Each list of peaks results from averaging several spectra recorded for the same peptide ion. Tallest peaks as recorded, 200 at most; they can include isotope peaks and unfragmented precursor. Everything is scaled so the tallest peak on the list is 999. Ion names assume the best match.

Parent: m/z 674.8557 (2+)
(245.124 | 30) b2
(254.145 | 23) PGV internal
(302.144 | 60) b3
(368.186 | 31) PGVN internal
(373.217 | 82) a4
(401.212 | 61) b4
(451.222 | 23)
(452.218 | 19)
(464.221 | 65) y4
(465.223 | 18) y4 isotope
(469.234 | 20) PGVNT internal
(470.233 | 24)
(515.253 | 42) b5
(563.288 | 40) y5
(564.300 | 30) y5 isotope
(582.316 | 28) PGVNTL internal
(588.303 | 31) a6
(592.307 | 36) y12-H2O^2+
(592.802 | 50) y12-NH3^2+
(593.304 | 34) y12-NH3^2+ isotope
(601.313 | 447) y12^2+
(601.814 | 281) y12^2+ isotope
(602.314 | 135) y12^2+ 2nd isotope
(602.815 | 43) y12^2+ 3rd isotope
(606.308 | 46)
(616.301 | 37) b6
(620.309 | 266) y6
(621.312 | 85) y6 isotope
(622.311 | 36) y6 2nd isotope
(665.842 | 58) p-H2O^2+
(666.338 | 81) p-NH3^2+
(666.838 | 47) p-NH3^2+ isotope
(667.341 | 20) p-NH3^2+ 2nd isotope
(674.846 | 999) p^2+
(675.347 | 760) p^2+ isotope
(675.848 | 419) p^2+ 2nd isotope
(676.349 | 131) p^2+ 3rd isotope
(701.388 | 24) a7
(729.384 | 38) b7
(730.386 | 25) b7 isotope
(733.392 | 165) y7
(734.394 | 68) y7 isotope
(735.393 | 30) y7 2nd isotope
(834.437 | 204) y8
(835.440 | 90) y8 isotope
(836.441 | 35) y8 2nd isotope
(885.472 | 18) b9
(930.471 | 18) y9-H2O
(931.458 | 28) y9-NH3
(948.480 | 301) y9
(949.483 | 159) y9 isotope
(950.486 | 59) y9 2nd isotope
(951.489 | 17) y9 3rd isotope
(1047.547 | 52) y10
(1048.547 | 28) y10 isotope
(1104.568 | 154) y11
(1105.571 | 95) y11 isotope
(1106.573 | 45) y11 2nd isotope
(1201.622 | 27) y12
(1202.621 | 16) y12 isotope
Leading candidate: FPGVNTLGVSMAR
Reliability: 99%
Could also be: none
Modifications: none; Theoretical neutral mass: 1347.6969 Da; Matched intensity: 98%; Bonds covered: 9 of 12; Residues whose order the peaks leave open: S10-R13

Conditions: Sample: Zea mays. The experiment used CID for fragmentation.